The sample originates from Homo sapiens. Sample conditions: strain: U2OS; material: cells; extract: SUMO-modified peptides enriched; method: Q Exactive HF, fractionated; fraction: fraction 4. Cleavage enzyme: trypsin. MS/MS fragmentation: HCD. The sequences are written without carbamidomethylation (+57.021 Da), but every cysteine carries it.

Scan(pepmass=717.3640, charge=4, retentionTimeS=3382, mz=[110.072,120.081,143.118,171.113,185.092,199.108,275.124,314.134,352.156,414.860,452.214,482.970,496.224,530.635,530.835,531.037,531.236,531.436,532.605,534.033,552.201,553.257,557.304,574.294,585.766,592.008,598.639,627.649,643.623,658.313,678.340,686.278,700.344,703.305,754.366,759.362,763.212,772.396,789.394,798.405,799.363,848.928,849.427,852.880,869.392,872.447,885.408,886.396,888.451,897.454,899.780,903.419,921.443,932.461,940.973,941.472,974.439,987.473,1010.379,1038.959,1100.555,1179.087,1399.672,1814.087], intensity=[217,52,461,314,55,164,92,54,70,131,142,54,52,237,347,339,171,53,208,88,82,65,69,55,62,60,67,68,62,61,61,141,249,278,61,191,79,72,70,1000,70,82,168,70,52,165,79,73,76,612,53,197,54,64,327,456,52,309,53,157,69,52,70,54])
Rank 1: AVPSEFANGLSPTPVNGGALDLTSSHAEK
Estimated probability: 90%
Modifications: none | Chemical formula: C124H196N34O44 | Mass error: +4.3 ppm | Protein match: Sal-like protein 1 (SALL1, Q9NSC2) | Residues: 951-979 | Protein's organism: Homo sapiens | Order not fixed by the main ion series: P3-L10, P14-V15, N16-A19, S24-K29
Assigned peaks: 110.072 H immonium; 120.081 F immonium; 143.118 a(2); 171.113 b(2); 185.092 int. PS; 199.108 int. PT; 314.134 int. PSE; 532.605 y(16)³⁺; 598.639 y(18)³⁺; 627.649 y(19)³⁺; 658.313 y(6); 700.344 y(14)²⁺; 759.362 y(7); 789.394 y(16)-H2O²⁺; 798.405 y(16)²⁺; 799.363 b(8)-NH3; 848.928 y(17)²⁺; 872.447 y(8); 888.451 y(18)-H2O²⁺; 897.454 y(18)²⁺; 932.461 y(28)³⁺; 940.973 y(19)²⁺; 941.472 y(19)²⁺ isotope; 987.473 y(9); 1100.555 y(10); 1399.672 y(14)